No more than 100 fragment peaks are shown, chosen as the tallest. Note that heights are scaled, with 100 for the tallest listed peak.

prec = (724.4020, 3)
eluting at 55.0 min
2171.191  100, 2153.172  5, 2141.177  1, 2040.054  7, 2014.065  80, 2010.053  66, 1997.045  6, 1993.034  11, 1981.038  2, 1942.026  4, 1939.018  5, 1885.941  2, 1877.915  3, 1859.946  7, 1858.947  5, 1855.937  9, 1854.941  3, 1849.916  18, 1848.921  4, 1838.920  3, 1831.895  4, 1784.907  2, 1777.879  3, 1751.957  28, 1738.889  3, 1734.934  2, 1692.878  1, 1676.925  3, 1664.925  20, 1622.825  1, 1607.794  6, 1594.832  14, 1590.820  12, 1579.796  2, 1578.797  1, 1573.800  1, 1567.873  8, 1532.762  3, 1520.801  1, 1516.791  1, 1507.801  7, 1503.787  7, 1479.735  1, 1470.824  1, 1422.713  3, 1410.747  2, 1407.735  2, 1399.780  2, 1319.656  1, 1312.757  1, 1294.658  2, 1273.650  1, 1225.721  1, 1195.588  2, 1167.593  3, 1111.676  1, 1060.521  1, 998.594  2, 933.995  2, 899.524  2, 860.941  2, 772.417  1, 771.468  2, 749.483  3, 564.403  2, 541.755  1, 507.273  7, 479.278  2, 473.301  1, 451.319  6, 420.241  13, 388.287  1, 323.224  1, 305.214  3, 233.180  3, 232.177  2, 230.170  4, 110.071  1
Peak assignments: -
Likeliest peptide: unidentified
Neutral mass: 2170.184 Da

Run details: The sample originates from Rattus norvegicus. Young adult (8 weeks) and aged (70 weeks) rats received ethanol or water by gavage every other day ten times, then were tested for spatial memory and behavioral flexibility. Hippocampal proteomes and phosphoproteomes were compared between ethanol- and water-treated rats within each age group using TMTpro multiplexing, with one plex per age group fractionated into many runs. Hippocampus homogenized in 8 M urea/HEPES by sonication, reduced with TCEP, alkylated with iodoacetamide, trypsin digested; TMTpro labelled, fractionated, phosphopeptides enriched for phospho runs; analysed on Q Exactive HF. The sample: material: hippocampus; time: aged (70 weeks old at start); tmt mix: ethanol gavage and water gavage rats; fraction: 24. The protease here was trypsin. The instrument was Q Exactive HF.